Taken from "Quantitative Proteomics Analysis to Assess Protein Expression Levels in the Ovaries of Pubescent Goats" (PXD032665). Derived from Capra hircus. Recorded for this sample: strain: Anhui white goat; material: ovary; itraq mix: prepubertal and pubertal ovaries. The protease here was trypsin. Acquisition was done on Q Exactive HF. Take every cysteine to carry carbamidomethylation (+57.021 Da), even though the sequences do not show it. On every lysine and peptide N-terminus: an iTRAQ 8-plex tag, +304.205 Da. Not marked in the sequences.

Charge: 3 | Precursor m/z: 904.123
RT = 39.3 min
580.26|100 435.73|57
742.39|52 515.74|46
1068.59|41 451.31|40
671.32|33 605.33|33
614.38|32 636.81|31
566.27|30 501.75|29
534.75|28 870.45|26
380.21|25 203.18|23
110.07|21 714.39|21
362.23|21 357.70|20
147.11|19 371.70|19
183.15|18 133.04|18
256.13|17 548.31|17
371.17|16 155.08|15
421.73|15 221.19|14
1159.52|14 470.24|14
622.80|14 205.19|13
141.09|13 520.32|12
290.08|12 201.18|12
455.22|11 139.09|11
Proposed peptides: {"GWGHQCELCPLPGTAQYK": "near certain"}
Mods: only the fixed ones | Formula: C106[13C]14H184N32[15N]2O33S2 | Monoisotopic mass: 2709.3617 Da | Explained intensity: 67% | Backbone bonds with an ion: 11 of 17 | Neutral mass: 2709.347 Da
Assignments:
imm H 110.07
imm C(cam) 133.04
internal-PG 155.08
internal-PGT 256.13
internal-CE 290.08
b(1) 362.23
internal-LCP 371.17
b(4)++ 371.70
b(5)++ 435.73
y(1) 451.31
internal-PGTAQ 455.22
b(6)++ 515.74
a(2) 520.32
b(2) 548.31
b(7)++ 580.26
b(3) 605.33
y(2) 614.38
b(8)++ 636.81
a(4) 714.39
b(4) 742.39
b(5) 870.45
y(7) 1068.59
b(7) 1159.52